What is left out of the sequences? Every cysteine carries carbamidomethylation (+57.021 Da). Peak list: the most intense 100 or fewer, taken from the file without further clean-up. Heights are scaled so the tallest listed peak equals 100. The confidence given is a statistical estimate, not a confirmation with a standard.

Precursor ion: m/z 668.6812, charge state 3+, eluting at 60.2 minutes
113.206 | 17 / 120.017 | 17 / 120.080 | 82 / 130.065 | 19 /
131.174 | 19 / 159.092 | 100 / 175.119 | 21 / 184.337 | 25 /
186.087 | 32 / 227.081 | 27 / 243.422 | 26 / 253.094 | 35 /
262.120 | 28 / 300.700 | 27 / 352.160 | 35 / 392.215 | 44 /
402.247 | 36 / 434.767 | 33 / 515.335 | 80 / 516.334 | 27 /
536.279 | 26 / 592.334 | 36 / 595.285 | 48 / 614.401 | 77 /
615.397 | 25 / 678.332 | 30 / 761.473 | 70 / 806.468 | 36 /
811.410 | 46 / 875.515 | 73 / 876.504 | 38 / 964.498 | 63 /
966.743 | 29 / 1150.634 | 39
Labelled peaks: 175.12 (y1 +R) | 402.25 (y3 +IN) | 515.34 (y4 +L) | 614.40 (y5 +V) | 761.47 (y6 +F) | 875.52 (y7 +N) | 253.09 (b2 +DH) | 352.16 (b3 +V) | 595.29 (b6 +SGV) | 678.33 (b7-H2O) | 186.09 (int(GQ)) | 262.12 (int(FN)) | 120.08 (Imm-F) | 516.33 (y4 isotope)
Assignment: DHVSGVTGQTFNFVLINR (99%)
PTMs: none
Precursor error: -0.4 ppm
Bond coverage: 9 of 17
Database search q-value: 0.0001
From protein: DNA oxidative demethylase ALKBH2 (ALKBH2, Q6NS38)
Species: Homo sapiens

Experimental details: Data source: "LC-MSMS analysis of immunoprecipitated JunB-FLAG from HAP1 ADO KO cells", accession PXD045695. Sampled organism(s): Homo sapiens. Recorded for this sample: strain: HAP1; material: cells; genotype: ADO knockout, transfected with JUNB-FLAG plasmid; health: chronic myelogenous leukemia derived cell line; treatment: non-targeting control siRNA; dose: 25 nM siRNA; medium: IMDM; extract: JUNB-FLAG immunoprecipitation (Flag-Trap), Arg-C digest. The instrument was Orbitrap Eclipse, and the fragmentation method was HCD.